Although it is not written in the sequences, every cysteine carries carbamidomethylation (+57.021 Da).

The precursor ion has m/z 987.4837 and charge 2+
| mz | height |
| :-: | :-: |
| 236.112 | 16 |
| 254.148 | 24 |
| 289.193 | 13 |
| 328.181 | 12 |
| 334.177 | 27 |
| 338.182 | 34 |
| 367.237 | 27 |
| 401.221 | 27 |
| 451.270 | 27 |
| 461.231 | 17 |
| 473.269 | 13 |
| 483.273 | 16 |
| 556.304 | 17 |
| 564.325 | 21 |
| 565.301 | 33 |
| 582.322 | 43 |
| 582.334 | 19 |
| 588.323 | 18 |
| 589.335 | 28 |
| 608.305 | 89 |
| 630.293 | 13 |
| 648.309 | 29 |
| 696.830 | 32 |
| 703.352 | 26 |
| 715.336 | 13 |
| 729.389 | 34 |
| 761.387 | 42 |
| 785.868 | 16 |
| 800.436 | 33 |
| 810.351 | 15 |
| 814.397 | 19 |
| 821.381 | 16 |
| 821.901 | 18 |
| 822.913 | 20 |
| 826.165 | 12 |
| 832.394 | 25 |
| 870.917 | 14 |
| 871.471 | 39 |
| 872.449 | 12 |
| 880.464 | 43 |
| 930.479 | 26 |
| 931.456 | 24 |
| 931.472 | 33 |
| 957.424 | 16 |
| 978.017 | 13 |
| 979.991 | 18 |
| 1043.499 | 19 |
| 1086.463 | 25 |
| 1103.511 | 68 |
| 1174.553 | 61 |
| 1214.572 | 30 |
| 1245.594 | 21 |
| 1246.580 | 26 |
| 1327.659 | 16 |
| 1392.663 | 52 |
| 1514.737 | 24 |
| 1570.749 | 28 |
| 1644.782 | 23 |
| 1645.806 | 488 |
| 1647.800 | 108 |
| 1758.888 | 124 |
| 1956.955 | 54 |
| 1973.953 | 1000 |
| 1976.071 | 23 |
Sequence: TNLPGVFAAGDVQ[Deamidated]DHIYR
Confidence: near certain, 99%
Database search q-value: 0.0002
Protein: Thioredoxin reductase (trxB, A0A3M7TGU9)
Residues: 272-289
Fragment matches:
338.182: y(2)
451.270: y(3)
588.323: y(4)
703.352: y(5)
832.394: y(6)
931.456: y(7)
1103.511: y(9)
1174.553: y(10)
1245.594: y(11)
1392.663: y(12)
696.830: y(12)^2
1645.806: y(15)
1758.888: y(16)
582.322: b(6)
729.389: b(7)
800.436: b(8)
871.471: b(9)
1043.499: b(11)
814.397: y(6)-H2O
564.325: b(6)-H2O
565.301: b(6)-NH3
254.148: internal-PGV
401.221: internal-PGVF

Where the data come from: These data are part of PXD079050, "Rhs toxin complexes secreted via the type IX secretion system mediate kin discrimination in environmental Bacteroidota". Source species: Chryseobacterium nematophagum. Peptides were generated by digestion with trypsin. The spectra were recorded on timsTOF HT.